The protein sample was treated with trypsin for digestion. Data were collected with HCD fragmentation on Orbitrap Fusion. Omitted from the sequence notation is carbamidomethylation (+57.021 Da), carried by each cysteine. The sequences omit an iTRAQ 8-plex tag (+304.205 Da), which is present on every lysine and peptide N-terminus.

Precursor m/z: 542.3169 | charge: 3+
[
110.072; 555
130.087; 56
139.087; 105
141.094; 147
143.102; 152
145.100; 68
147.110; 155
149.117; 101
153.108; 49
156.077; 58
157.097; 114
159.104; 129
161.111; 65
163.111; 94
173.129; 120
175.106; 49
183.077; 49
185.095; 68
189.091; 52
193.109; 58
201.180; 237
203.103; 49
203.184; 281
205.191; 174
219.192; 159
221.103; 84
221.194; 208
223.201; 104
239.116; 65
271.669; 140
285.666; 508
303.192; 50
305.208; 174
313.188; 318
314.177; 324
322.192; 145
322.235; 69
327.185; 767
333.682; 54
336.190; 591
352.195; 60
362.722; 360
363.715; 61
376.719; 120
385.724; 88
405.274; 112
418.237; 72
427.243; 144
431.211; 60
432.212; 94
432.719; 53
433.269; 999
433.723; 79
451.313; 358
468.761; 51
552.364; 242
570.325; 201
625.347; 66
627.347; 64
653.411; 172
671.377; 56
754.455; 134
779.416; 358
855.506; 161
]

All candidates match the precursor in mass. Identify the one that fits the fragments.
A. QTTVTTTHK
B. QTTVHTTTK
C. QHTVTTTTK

QHTVTTTTK, choice C. b and y ions that find a matching peak: 2 for A, 5 for B and 11 for C.

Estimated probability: 99%
Assigned peaks: imm H = 110.072 | int(TT-CO) = 175.106 | int(TT) = 203.103 | b2 2+ = 285.666 | b3-H2O 2+ = 327.185 | b3 2+ = 336.190 | b4-H2O 2+ = 376.719 | b4 2+ = 385.724 | a1 = 405.274 | b5-H2O 2+ = 427.243 | b1 = 433.269 | y1 = 451.313 | y2 = 552.364 | b2 = 570.325 | y3 = 653.411 | b3 = 671.377 | y4 = 754.455 | y5 = 855.506